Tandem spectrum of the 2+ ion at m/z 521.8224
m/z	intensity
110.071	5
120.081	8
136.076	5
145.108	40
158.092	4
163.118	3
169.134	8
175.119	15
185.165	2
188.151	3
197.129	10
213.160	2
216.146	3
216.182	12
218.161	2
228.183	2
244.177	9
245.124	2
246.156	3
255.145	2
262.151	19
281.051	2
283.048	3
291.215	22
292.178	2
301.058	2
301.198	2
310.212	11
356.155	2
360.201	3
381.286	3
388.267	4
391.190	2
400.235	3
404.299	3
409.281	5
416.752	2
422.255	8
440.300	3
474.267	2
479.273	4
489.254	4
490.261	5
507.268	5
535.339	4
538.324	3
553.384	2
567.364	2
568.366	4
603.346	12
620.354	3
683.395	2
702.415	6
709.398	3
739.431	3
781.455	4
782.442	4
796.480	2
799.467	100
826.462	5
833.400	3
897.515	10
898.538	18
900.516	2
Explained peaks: 175.119 (y1 +R), 262.151 (y2 +S), 391.190 (y3 +E), 490.261 (y4 +V), 603.346 (y5 +L), 702.415 (y6 +V), 799.467 (y7 +P), 400.235 (y7²⁺), 244.177 (b1 +(itraq4)-V), 440.300 (b3 +PV), 553.384 (b4 +L), 158.092 (y1-NH3), 245.124 (y2-NH3), 781.455 (y7-H2O), 782.442 (y7-NH3), 216.182 (a1), 169.134 (int PV-CO), 185.165 (int VL-CO), 197.129 (int PV), 213.160 (int VL), 310.212 (int PVL), 409.281 (int PVLV), 538.324 (int PVLVE), 145.108 (cleaved tag)
Likeliest peptide: (itraq4)-VPVLVESR
Reliability: 99%
Competing matches: none in contention
Calculated monoisotopic mass: 1041.6304 Da; Error: -0.2 ppm; Share of listed intensity explained: 63%; Protein match: Sulfhydryl oxidase 1 (Qsox1, Q8BND5); Position in protein: 252-259; Protein's organism: Mus musculus; Order not fixed by the main ion series: none

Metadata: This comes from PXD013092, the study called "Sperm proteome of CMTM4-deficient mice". The sample was taken from Mus musculus. Recorded for this sample: material: sperm; itraq mix: Cmtm4 knockout and wild type. Cleaved with trypsin. Instrument: Q Exactive.